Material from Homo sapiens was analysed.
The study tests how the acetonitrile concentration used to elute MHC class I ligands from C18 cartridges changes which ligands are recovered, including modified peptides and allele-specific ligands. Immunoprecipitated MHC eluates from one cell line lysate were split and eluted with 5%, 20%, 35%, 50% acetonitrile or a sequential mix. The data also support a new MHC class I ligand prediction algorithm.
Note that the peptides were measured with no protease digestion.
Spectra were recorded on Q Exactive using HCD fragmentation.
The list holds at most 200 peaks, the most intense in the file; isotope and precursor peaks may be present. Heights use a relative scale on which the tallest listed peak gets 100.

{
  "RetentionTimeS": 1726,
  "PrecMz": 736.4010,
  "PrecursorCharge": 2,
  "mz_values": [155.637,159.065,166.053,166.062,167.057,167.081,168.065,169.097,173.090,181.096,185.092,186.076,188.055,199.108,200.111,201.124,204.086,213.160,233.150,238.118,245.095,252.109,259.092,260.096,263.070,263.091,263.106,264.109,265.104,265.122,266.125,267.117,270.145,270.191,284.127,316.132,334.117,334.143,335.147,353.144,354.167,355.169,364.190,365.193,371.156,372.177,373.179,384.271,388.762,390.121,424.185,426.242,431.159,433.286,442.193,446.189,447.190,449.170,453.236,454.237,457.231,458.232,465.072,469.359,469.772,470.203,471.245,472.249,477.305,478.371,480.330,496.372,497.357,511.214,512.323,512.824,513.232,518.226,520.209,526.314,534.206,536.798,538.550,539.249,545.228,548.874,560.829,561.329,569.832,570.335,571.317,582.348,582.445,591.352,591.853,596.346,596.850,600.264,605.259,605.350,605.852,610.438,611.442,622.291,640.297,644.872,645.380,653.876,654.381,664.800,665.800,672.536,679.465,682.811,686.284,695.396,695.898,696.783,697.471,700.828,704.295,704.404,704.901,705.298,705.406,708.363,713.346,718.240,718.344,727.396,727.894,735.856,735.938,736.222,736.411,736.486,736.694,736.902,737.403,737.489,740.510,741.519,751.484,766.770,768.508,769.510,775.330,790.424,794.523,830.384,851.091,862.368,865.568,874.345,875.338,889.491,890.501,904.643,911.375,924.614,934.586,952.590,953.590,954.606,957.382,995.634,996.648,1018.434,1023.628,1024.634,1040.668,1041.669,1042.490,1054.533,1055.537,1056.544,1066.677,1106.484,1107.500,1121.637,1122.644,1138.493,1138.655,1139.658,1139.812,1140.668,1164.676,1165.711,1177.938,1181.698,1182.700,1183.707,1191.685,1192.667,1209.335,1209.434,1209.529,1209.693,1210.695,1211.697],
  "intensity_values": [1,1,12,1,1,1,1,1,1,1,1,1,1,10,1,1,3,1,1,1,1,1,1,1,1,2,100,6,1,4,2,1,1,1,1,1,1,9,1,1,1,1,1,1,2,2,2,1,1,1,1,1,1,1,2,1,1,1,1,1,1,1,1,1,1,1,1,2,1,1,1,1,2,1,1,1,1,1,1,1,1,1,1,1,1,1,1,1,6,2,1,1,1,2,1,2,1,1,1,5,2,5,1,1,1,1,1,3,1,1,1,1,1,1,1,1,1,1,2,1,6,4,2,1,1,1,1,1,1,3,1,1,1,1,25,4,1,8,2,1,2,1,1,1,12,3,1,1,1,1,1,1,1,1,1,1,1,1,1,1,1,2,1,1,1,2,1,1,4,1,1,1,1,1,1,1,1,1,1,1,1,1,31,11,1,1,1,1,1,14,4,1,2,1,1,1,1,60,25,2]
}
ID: KRVIISAPSADAPM(ox) (prob. 0.99)
Theoretical neutral mass: 1470.7864 Da | Precursor error: +0.7 ppm | Share of listed intensity explained: 77% | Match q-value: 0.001 | Species: Homo sapiens
Fragment assignments: 166.053 -> y1 | 263.106 -> y2 | 334.143 -> y3 | 449.170 -> y4 | 520.209 -> y5 | 704.295 -> y7 | 775.330 -> y8 | 862.368 -> y9 | 384.271 -> b3 | 497.357 -> b4 | 610.438 -> b5 | 697.471 -> b6 | 768.508 -> b7 | 865.568 -> b8 | 433.286 -> b8++ | 952.590 -> b9 | 1023.628 -> b10 | 512.323 -> b10++ | 1138.655 -> b11 | 569.832 -> b11++ | 1209.693 -> b12 | 605.350 -> b12++ | 653.876 -> b13++ | 199.108 -> y2-CH4SO | 245.095 -> y2-H2O | 270.145 -> y3-CH4SO | 316.132 -> y3-H2O | 431.159 -> y4-H2O | 640.297 -> y7-CH4SO | 686.284 -> y7-H2O | 480.330 -> b4-NH3 | 679.465 -> b6-H2O | 751.484 -> b7-NH3 | 934.586 -> b9-H2O | 1121.637 -> b11-NH3 | 560.829 -> b11-H2O++ | 1191.685 -> b12-H2O | 1192.667 -> b12-NH3 | 596.346 -> b12-H2O++ | 644.872 -> b13-H2O++ | 469.359 -> a4 | 582.445 -> a5 | 740.510 -> a7 | 995.634 -> a10 | 1181.698 -> a12 | 704.404 -> parent-CH4SO++ | 727.396 -> parent-H2O++ | 167.081 -> int PS-H2O | 169.097 -> int AP | 185.092 -> int PS | 201.124 -> int IS | 213.160 -> int VI | 371.156 -> int PSAD | 442.193 -> int PSADA | 539.249 -> int PSADAP | 167.057 -> y1 isotope | 200.111 -> y2-CH4SO isotope | 264.109 -> y2 isotope | 335.147 -> y3 isotope | 512.824 -> b10++ isotope | 561.329 -> b11-H2O++ isotope | 570.335 -> b11++ isotope | 596.850 -> b12-H2O++ isotope | 605.852 -> b12++ isotope | 611.442 -> b5 isotope | 654.381 -> b13++ isotope | 704.901 -> parent-CH4SO++ isotope | 705.298 -> y7 isotope | 705.406 -> parent-CH4SO++ 2nd isotope | 727.894 -> parent-H2O++ isotope | 741.519 -> a7 isotope | 769.510 -> b7 isotope | 953.590 -> b9 isotope | 1024.634 -> b10 isotope | 1122.644 -> b11-NH3 isotope | 1139.658 -> b11 isotope | 1140.668 -> b11 2nd isotope | 1182.700 -> a12 isotope | 1183.707 -> a12 2nd isotope | 1210.695 -> b12 isotope | 1211.697 -> b12 2nd isotope